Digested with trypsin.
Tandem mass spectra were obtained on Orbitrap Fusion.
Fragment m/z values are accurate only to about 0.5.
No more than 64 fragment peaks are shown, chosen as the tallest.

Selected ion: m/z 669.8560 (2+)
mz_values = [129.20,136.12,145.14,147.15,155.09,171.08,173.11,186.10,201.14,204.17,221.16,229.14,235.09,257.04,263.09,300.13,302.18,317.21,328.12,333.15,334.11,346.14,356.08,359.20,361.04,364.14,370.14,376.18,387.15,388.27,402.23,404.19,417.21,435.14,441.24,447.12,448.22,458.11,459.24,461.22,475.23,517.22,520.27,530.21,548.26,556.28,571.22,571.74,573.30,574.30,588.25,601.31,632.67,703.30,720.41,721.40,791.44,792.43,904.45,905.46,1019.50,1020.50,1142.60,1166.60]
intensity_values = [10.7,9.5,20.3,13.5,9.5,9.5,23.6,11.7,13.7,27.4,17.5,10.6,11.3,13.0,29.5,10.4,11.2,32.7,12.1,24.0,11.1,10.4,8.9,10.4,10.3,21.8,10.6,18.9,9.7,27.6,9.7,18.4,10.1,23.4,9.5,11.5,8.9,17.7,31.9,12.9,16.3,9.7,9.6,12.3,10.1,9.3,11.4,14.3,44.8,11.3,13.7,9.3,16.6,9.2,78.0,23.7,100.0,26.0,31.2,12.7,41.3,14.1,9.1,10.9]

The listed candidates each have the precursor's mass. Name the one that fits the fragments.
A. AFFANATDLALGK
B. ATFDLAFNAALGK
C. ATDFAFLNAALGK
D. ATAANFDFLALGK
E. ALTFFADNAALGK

Which one? B, ATFDLAFNAALGK. Matching b and y ions: 5 for A, 15 for B, 11 for C, 7 for D and 6 for E.

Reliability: confident
Annotated peaks: 147.15 y1+ +K, 204.17 y2+ +G, 317.21 y3+ +L, 388.27 y4+ +A, 459.24 y5+ +A, 573.30 y6+ +N, 720.41 y7+ +F, 791.44 y8+ +A, 904.45 y9+ +L, 1019.50 y10+ +D, 1166.60 y11+ +F, 173.11 b2+ +AT, 435.14 b4+ +FD, 548.26 b5+ +L, 186.10 y2-H2O+, 370.14 y4-H2O+, 441.24 y5-H2O+, 556.28 y6-NH3+, 155.09 b2-H2O+, 302.18 b3-H2O+, 417.21 b4-H2O+, 530.21 b5-H2O+, 601.31 b6-H2O+, 145.14 a2+, 520.27 a5+, 574.30 y6+ isotope, 721.40 y7+ isotope, 792.43 y8+ isotope, 905.46 y9+ isotope, 1020.50 y10+ isotope